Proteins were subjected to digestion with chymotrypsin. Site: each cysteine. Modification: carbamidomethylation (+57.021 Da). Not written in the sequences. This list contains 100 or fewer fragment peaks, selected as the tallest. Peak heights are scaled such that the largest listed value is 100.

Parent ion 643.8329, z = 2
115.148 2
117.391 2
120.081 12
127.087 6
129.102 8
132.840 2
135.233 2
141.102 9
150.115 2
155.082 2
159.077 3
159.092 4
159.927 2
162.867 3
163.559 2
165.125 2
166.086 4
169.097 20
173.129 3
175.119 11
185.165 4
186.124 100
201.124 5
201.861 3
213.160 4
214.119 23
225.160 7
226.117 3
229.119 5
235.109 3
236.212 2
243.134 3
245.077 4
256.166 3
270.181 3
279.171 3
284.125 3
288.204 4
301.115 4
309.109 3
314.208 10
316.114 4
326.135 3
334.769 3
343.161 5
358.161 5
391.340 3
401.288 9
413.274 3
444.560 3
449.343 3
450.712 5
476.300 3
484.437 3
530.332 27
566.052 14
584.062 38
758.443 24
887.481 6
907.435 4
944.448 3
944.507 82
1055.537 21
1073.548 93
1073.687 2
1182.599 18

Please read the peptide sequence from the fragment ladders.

The neutral mass calculated from the precursor m/z 643.8329 and charge 2+ is 1285.651 Da.

The y series goes from the C-terminus, and its starting value is water plus a proton (19.018):
y1 175.119: +156.101 = R
y2 288.204: +113.085 = L/I
y3 401.288: +113.084 = L/I
y4 530.332: +129.044 = E
y6 758.443: +228.111 = perhaps D + L/I, or E + V, or M + P (order unknown)
y7 887.481: +129.038 = E
y8 944.507: +57.026 = G
y9 1073.548: +129.041 = E
From the last y ion to the whole peptide (MH+): 213.11 = perhaps G + R, or N + V (order unknown)

Stepping through the b ions from the N-terminus, beginning from a proton (1.007):
b2 214.119: +213.112 = perhaps G + R, or N + V (order unknown)
b3 343.161: +129.042 = E

Sequence with mass gaps: <213.112>EGE<228.111>ELLR. Any L could be I.

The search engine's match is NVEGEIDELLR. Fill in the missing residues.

NV accounts for the 213.112 gap (calc. 213.111).
ID accounts for the 228.111 gap (calc. 228.111).
Whole peptide: calculated 1285.651 Da, measured 1285.651.

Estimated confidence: 99%
Identified fragments: y1+ 175.119; a2+ 186.124; internal VE-CO 201.124; b2+ 214.119; internal VE 229.119; internal EI 243.134; internal DE 245.077; y2+ 288.204; internal EGE 316.114; b3-NH3+ 326.135; b3+ 343.161; internal EID 358.161; y3+ 401.288; y4+ 530.332; y6+ 758.443; y7+ 887.481; y8+ 944.507; y9-H2O+ 1055.537; y9+ 1073.548